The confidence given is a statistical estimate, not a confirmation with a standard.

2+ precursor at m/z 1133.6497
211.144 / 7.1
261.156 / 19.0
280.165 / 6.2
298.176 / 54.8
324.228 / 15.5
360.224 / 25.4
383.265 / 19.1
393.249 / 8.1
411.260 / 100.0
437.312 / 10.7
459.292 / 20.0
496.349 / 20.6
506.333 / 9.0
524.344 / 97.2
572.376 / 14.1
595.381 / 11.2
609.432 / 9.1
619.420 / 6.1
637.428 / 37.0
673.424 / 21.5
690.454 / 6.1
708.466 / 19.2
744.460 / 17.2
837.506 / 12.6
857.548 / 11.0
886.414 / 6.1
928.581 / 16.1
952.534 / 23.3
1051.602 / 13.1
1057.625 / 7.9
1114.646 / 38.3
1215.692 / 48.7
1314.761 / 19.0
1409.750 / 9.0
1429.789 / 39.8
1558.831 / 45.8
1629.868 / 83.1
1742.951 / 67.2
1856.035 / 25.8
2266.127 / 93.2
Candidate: SPLLIIAEDVTGEALATLVVNK (confidence 99%)
Modified residues: none
Elemental formula: C102H176N24O33
Theoretical neutral mass: 2265.2832 Da
Mass error: +0.7 ppm
Cleavages seen: 18 of 21
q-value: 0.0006
Observed mass: 2265.285 Da
Annotation: y2 +NK 261.16; y3 +V 360.22; y4 +V 459.29; y5 +L 572.38; y6 +T 673.42; y7 +A 744.46; y8 +L 857.55; y9 +A 928.58; y10 +E 1057.63; y11 +G 1114.65; y12 +T 1215.69; y13 +V 1314.76; y14 +D 1429.79; y15 +E 1558.83; y16 +A 1629.87; y17 +I 1742.95; y18 +I 1856.04; b3 +SPL 298.18; b4 +L 411.26; b5 +I 524.34; b6 +I 637.43; b7 +A 708.47; b8 +E 837.51; b9 +D 952.53; b10 +V 1051.60; b14 1409.75; b3-H2O 280.17; b4-H2O 393.25; b5-H2O 506.33; b6-H2O 619.42; b7-H2O 690.45; a4 383.27; a5 496.35; a6 609.43; int PL 211.14; int PLL 324.23; int PLLI 437.31

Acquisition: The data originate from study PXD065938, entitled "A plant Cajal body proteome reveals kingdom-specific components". Sample species: Nicotiana benthamiana. Recorded for this sample: material: leaf nuclear fractions and isolated Cajal bodies; extract: fluorescence-activated sorted nuclei and particles, crosslink reversed; method: label-free, Orbitrap Exploris 480, top20 HCD; pooled peak list. Enzyme: trypsin. The software merged each recognised isotope cluster into one peak at charge 1.